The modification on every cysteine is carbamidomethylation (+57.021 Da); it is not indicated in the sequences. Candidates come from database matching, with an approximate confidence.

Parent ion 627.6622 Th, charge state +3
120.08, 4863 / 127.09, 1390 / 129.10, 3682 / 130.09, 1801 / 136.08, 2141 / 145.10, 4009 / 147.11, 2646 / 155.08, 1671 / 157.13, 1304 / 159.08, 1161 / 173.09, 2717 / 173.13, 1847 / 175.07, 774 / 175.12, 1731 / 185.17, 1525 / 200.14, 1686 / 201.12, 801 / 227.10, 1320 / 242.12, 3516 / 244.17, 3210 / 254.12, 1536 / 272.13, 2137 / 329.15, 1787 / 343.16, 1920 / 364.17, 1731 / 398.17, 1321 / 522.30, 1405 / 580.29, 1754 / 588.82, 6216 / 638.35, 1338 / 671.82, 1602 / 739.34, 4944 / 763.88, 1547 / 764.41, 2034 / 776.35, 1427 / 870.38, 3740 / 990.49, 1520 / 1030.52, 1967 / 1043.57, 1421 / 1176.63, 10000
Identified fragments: y10 1176.63 | y10²⁺ 588.82 | immonium F 120.08 | a2 145.10 | y1-H2O 129.10 | b3-H2O 242.12 | b2 173.09 | y1 147.11 | internal TV-CO 173.13 | y1-NH3 130.09 | b4-H2O 329.15 | b2-H2O 155.08 | y4 522.30 | y11²⁺ 638.35 | internal SA 159.08 | internal TV 201.12 | internal SS 175.07
Peptide matches:
1. ATSSSATVPSLDKNDFLK [0.90]
Error: +6.4 ppm; Bond coverage: 5 of 17; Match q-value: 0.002; Residues whose order the peaks leave open: A1-T2, S3-T7, P9-N14, D15-L17

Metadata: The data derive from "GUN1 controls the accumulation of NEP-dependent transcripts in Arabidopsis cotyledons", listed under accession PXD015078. Origin (species): Arabidopsis thaliana. Experimental condition: strain: Col-0; genotype: wild type; material: seedlings (cotyledons); treatment: lincomycin; time: 6 days after sowing; extract: soluble protein fraction. Proteins were cut into peptides with trypsin. Instrument for these spectra: Q Exactive.